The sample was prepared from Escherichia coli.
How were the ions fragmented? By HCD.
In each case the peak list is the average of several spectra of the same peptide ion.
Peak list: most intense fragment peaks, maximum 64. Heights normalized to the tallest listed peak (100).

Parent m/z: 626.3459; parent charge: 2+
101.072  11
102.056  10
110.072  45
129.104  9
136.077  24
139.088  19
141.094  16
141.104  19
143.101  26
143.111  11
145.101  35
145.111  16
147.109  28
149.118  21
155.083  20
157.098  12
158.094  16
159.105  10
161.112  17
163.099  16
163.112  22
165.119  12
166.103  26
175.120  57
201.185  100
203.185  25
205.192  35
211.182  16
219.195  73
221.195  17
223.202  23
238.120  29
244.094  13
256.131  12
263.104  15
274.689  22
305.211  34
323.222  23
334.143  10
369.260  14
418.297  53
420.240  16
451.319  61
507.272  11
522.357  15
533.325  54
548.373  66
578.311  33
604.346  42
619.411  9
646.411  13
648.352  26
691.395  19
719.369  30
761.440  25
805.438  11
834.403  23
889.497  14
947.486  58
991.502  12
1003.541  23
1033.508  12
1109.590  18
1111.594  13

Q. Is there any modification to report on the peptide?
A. Yes. To report: an iTRAQ 8-plex tag on the N-terminus.

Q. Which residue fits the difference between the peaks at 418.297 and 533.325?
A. A residue mass of 115.027, that of aspartate (D), matches the observed gap of 115.028.

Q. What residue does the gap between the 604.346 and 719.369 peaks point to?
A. The residue matching the gap of 115.023 is aspartate (D), residue mass 115.027.

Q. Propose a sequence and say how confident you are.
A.
1. (+304.21)-LDDLSTGAR (secure, 99%)

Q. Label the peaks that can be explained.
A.
- 158.094: y1-17
- 175.120: y1
- 305.211: whole tag
- 418.297: b1
- 533.325: b2
- 604.346: y6
- 648.352: b3
- 719.369: y7
- 761.440: b4
- 834.403: y8

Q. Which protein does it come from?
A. Hydrogenase-2 operon protein HybA (hybA, P0AAJ8), residues 277 to 285.

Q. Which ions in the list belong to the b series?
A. b1, b2, b3 and b4.

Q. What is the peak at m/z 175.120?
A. The annotation at m/z 175.120 is y1, which stands for the last residue (R), charge 1+.

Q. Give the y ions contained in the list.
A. y1, y6, y7 and y8.